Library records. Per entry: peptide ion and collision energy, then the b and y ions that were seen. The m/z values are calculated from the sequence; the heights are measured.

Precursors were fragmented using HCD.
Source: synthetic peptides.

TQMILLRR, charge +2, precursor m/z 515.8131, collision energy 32
175.1190   0.871 <y1>
230.1135   1.000 <b2>
279.1977   0.025 <y4(2+)>
331.2201   0.060 <y2>
335.7398   0.068 <y5(2+)>
361.1540   0.371 <b3>
401.2600   0.192 <y6(2+)>
444.3041   0.103 <y3>
465.2893   0.231 <y7(2+)>
474.2381   0.107 <b4>
557.3882   0.193 <y4>
587.3221   0.057 <b5>
670.4722   0.161 <y5>
801.5128   0.282 <y6>
856.5073   0.288 <b7>

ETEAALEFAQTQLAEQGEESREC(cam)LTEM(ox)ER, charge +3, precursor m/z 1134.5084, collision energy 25
175.1190   0.038 <y1>
231.0975   0.053 <b2>
360.1401   0.104 <b3>
431.1772   0.122 <b4>
451.1969   0.024 <y3>
502.2144   0.275 <b5>
615.2985   0.241 <b6>
620.2764   0.018 <y9(2+)>
663.7925   0.017 <y10(2+)>
681.2872   0.013 <y5>
728.3138   0.039 <y11(2+)>
744.3410   0.195 <b7>
792.8351   0.016 <y12(2+)>
794.3713   0.021 <y6>
821.3458   0.115 <y13(2+)>
885.3751   0.133 <y14(2+)>
891.4094   0.116 <b8>
949.8964   0.208 <y15(2+)>
954.4019   0.027 <y7>
962.4465   0.121 <b9>
985.4149   0.315 <y16(2+)>
1041.9569   0.214 <y17(2+)>
1090.5051   0.045 <b10>
1105.9862   0.266 <y18(2+)>
1156.5101   0.484 <y19(2+)>
1191.5529   0.052 <b11>
1220.5394   0.586 <y20(2+)>
1224.5616   0.061 <b22(2+)>
1239.5457   0.019 <y9>
1256.0580   0.935 <y21(2+)>
1326.5776   0.020 <y10>
1329.5922   1.000 <y22(2+)>
1394.1134   0.970 <y23(2+)>
1450.6555   0.590 <y24(2+)>
1486.1741   0.299 <y25(2+)>
1503.7325   0.017 <b14>
1521.6926   0.147 <y26(2+)>
1586.2139   0.062 <y27(2+)>
1632.7751   0.019 <b15>

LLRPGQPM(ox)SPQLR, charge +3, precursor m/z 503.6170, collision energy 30
175.1190   0.113 <y1>
227.1754   0.082 <b2>
257.1608   0.155 <y4(2+)>
288.2030   0.049 <y2>
300.6768   0.011 <y5(2+)>
333.2083   0.154 <b6(2+)>
381.7347   0.140 <b7(2+)>
383.2765   0.146 <b3>
416.2616   0.057 <y3>
422.7209   0.773 <y7(2+)>
455.2524   0.068 <b8(2+)>
498.7684   0.016 <b9(2+)>
513.3143   0.521 <y4>
537.3508   0.087 <b5>
563.7873   0.019 <y10(2+)>
600.3464   0.609 <y5>
641.8379   0.151 <y11(2+)>
665.4093   1.000 <b6>
698.3799   0.122 <y12(2+)>
747.3818   0.110 <y6>
844.4346   0.197 <y7>

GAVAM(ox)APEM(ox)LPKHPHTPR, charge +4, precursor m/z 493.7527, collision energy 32
129.0659   0.113 <b2>
175.1190   0.097 <y1>
228.1343   0.277 <b3>
255.6428   0.042 <y4(2+)>
272.1717   0.057 <y2>
299.1714   0.082 <b4>
304.1692   0.311 <y5(2+)>
372.6986   0.085 <y6(2+)>
373.2194   0.072 <y3>
485.2725   0.187 <y8(2+)>
485.9224   0.646 <y12(3+)>
509.6014   0.448 <y13(3+)>
510.2783   0.249 <y4>
541.8145   0.047 <y9(2+)>
558.6132   0.136 <y14(3+)>
582.2922   0.148 <y15(3+)>
607.3311   0.382 <y5>
615.3322   0.126 <y10(2+)>
679.8535   0.138 <y11(2+)>
728.3799   1.000 <y12(2+)>
744.3900   0.117 <y6>
763.8984   0.498 <y13(2+)>
969.5377   0.138 <y8>

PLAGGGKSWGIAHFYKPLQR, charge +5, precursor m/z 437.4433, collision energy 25
175.1190   0.055 <y1>
211.1441   0.279 <b2>
257.1608   0.282 <y4(2+)>
282.1812   0.071 <b3>
291.1739   0.058 <b7(2+)>
303.1775   0.117 <y2>
317.8519   0.011 <y7(3+)>
321.2083   0.042 <y5(2+)>
334.6899   0.023 <b8(2+)>
339.2027   0.019 <b4>
363.5382   0.250 <y8(3+)>
387.2172   0.110 <y9(3+)>
396.2242   0.017 <b5>
402.7400   0.062 <y6(2+)>
411.5560   0.099 <b13(3+)>
416.2616   0.107 <y3>
424.9119   0.021 <y10(3+)>
427.7296   0.012 <b9(2+)>
443.9191   0.187 <y11(3+)>
453.2456   0.056 <b6>
456.2403   0.062 <b10(2+)>
460.5788   0.041 <b14(3+)>
476.2742   0.621 <y7(2+)>
505.9455   0.098 <y12(3+)>
512.7823   0.039 <b11(2+)>
513.3143   0.459 <y4>
514.9332   0.015 <b15(3+)>
534.9562   0.136 <y13(3+)>
544.8036   0.302 <y8(2+)>
548.3009   0.055 <b12(2+)>
557.6316   0.033 <b16(3+)>
577.6545   0.023 <y14(3+)>
580.3222   0.243 <y9(2+)>
581.3406   0.097 <b7>
596.6616   0.031 <y15(3+)>
615.6688   0.210 <y16(3+)>
616.8304   0.036 <b13(2+)>
634.6760   1.000 <y17(3+)>
636.8642   0.050 <y10(2+)>
641.4093   0.087 <y5>
658.3550   0.536 <y18(3+)>
665.3749   0.389 <y11(2+)>
690.3646   0.021 <b14(2+)>
758.4146   0.054 <y12(2+)>
801.9306   0.070 <y13(2+)>
804.4727   0.084 <y6>
911.4734   0.013 <b10>
951.5411   0.068 <y7>

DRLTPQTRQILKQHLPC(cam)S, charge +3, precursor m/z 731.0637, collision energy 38
106.0499   0.033 <y1>
266.0805   0.519 <y2>
272.1353   0.071 <b2>
363.1333   1.000 <y3>
371.1711   0.026 <y6(2+)>
385.2194   0.029 <b3>
476.2173   0.056 <y4>
484.7672   0.050 <b8(2+)>
486.2671   0.072 <b4>
548.7965   0.034 <b9(2+)>
605.3386   0.070 <b10(2+)>
661.8806   0.076 <b11(2+)>
711.3784   0.025 <b6>
725.9281   0.132 <b12(2+)>
789.9573   0.127 <b13(2+)>
858.4868   0.301 <b14(2+)>
915.0289   0.181 <b15(2+)>